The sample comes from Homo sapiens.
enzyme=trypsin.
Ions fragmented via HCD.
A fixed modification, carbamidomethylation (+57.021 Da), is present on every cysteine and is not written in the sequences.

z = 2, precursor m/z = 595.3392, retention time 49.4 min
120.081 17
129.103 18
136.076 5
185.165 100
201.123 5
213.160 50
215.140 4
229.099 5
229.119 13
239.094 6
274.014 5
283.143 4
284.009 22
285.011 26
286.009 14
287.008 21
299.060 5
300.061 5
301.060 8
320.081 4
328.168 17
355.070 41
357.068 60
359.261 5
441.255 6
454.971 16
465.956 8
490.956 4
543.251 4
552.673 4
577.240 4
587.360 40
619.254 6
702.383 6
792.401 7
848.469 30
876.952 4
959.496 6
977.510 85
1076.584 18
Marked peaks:
- 359.261: y3
- 587.360: y5
- 848.469: y7
- 977.510: y8
- 1076.584: y9
- 213.160: b2
- 129.103: y1-H2O
- 959.496: y8-H2O
- 185.165: a2
- 201.123: VE-CO internal
- 229.099: PM internal
- 229.119: VE internal
- 328.168: PMV internal
- 441.255: PMVL internal
- 120.081: Imm-F
Best hit: IVEFNPMVLK
Match probability: 0.99
Close rivals: none
Mods: none; Precursor mass error: +5.2 ppm; Explained intensity: 58%; Bond coverage: 5 of 9; Taxon: Homo sapiens